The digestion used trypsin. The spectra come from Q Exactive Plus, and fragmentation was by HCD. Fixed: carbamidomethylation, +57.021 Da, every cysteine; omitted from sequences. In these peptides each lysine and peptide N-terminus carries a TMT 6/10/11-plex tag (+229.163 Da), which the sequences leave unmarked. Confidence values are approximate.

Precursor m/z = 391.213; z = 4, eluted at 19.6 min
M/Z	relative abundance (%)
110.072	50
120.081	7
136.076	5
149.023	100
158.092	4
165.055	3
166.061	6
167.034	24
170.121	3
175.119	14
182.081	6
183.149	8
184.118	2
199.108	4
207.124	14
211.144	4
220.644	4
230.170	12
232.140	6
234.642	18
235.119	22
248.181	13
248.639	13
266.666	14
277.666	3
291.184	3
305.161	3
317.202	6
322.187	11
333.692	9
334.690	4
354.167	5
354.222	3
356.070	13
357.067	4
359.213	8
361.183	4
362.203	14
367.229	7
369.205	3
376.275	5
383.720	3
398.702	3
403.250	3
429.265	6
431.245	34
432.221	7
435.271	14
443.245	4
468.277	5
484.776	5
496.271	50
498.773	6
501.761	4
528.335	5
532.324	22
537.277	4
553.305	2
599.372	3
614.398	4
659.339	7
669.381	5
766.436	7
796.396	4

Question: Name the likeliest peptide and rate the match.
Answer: SNPMHPHPLFR (confidence 99%)

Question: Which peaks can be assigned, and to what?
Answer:
imm(H) 110.07
imm(F) 120.08
y1-NH3 158.09
y1 175.12
tag ion 230.17
y4++ 266.67
y2-NH3 305.16
b1 317.20
y2 322.19
y6++ 383.72
b5++ 398.70
a2 403.25
b2 431.25
y3 435.27
y4 532.32
b4 659.34
y5 669.38
y6 766.44
b5 796.40

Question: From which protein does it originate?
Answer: CTP synthase (pyrG, A0A6P1ZC07), residues 522 to 532.